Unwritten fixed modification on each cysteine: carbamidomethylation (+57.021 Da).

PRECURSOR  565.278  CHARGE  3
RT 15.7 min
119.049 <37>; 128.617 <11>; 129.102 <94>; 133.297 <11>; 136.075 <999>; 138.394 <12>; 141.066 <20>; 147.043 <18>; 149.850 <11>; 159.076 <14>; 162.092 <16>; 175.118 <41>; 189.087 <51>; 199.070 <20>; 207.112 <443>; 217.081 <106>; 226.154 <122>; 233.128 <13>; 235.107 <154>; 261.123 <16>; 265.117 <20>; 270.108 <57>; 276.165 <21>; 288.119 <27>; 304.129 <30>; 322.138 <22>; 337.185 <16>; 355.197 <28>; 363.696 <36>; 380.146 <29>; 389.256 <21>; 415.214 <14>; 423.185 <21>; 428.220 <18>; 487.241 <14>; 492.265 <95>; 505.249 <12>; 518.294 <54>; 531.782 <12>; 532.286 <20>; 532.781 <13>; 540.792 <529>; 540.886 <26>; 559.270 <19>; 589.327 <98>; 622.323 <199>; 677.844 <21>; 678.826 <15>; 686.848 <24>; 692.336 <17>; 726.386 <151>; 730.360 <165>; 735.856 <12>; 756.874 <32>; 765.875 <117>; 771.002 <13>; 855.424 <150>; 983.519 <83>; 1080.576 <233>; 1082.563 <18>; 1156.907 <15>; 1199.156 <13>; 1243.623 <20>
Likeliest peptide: YASEYPKEHAELTR
Certainty: 0.99
Modifications: none; Chemical formula: C75H112N20O25; Theoretical neutral mass: 1692.8107 Da; Share of listed intensity explained: 91%; Bond coverage: 12 of 13; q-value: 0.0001; Protein: Transketolase (ASPBRDRAFT_194499, A0A1L9UPI5); Organism: Aspergillus brasiliensis; Observed mass: 1692.812 Da
Annotation:
ion	m/z
immonium Y	136.075
int. AS-H2O	141.066
int. AS	159.076
y1	175.118
int. SE-CO	189.087
int. SE-H2O	199.070
a2	207.112
int. SE	217.081
int. PK	226.154
int. YP-CO	233.128
b2	235.107
int. YP	261.123
int. ASE-H2O	270.108
y2	276.165
int. ASE	288.119
b3-H2O	304.129
b3	322.138
int. PKE-H2O	337.185
int. PKE	355.197
y6²⁺	363.696
int. SEY	380.146
int. AELT	415.214
y7²⁺	428.220
y12³⁺	487.241
y8²⁺	492.265
y4	518.294
y9-H2O²⁺	531.782
y9²⁺	540.792
parent-H2O³⁺	559.270
y5	589.327
y10²⁺	622.323
y11-H2O²⁺	677.844
y11²⁺	686.848
int. PKEHAE	692.336
y6	726.386
y12²⁺	730.360
y13-H2O²⁺	756.874
y13²⁺	765.875
y7	855.424
y8	983.519
y9	1080.576
y10	1243.623

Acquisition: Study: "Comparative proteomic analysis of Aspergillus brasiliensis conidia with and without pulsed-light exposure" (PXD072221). The sample is from Aspergillus brasiliensis CBS 101740. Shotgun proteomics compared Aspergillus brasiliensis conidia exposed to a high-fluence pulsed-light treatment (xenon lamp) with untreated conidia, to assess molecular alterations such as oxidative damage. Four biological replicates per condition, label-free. Sample conditions: strain: CBS 101740; material: conidia; treatment: pulsed light; dose: 1.24 J/cm2. The proteins were cleaved with trypsin. Spectra were acquired on Q Exactive HF.